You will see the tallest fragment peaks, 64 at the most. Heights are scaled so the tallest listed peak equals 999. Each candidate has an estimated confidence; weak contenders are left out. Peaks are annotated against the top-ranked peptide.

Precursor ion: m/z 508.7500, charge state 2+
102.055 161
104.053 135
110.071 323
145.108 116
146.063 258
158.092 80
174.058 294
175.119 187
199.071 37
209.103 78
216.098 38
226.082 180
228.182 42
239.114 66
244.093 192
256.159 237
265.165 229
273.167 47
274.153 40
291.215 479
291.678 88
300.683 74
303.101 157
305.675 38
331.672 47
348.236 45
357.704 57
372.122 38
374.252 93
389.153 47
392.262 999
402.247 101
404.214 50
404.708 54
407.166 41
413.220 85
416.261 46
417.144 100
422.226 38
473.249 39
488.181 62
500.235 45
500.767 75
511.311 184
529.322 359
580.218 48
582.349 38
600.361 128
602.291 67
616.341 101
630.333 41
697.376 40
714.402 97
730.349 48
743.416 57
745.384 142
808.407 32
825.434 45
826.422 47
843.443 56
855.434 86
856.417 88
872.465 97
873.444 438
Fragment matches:
291.215 y1
392.262 y2
529.322 y3
600.361 y4
300.683 y4++
714.402 y5
357.704 y5++
843.443 y6
422.226 y6++
174.058 b1
303.101 b2
417.144 b3
488.181 b4
374.252 y2-H2O
511.311 y3-H2O
582.349 y4-H2O
291.678 y4-H2O++
697.376 y5-NH3
825.434 y6-H2O
826.422 y6-NH3
413.220 y6-H2O++
146.063 a1
389.153 a3
500.235 p-NH3++
209.103 internal AH
216.098 internal EN-CO
226.082 internal EN-H2O
239.114 internal HT
244.093 internal EN
102.055 immonium E
104.053 immonium M
110.071 immonium H
145.108 tag ion
Match: [+42.0106]-MENAHTK[+144.1021]
Probability: 99%
Modifications: acetylation on the N-terminus and an iTRAQ 4-plex tag on K7; Formula: C39[13C]3H69N12[15N]O14S; Calculated monoisotopic mass: 1015.4879 Da; Backbone bonds with an ion: 6 of 6; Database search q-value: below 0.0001; Neutral mass: 1015.485 Da; Order taken from the database: none

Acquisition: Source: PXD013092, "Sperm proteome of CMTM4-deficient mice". Sampled organism(s): Mus musculus. Sample conditions: material: sperm; itraq mix: Cmtm4 knockout and wild type. Digestion: trypsin. The mass spectrometer used for acquisition was Q Exactive.